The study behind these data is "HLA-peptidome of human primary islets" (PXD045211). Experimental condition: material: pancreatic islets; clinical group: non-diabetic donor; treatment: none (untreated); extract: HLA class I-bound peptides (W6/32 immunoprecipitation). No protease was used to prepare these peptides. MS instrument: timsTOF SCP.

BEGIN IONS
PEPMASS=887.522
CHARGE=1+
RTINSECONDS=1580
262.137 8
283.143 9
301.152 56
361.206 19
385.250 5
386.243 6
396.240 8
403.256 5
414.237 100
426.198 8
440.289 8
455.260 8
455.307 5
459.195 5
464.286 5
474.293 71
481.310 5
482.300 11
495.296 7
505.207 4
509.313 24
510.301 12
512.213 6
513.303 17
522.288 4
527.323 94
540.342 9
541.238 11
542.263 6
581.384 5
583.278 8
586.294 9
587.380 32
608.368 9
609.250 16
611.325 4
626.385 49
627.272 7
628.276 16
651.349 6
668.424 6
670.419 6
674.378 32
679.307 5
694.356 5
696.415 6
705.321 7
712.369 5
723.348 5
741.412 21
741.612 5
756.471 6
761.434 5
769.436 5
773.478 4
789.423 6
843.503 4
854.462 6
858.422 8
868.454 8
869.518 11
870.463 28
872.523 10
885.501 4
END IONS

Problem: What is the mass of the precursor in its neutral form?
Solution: 886.515 Da. Working: subtract the proton mass 1.00728 from the m/z, then multiply by 1.

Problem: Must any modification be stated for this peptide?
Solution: No.

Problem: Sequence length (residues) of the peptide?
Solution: 8 amino acid residues.

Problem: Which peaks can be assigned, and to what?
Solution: 262.137 y2+, 301.152 b3+, 361.206 y3+, 386.243 a4+, 414.237 b4+, 474.293 y4+, 509.313 b5-H2O+, 510.301 b5-NH3+, 527.323 b5+, 587.380 y5+, 608.368 b6-H2O+, 626.385 b6+, 668.424 y6-H2O+, 741.412 b7+, 756.471 y7-NH3+, 773.478 y7+, 869.518 p-H2O+

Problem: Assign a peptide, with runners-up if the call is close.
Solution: NSVIIVDK - 99%

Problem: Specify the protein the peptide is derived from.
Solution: Transferrin receptor protein 1 (TFRC, P02786), residues 198 to 205.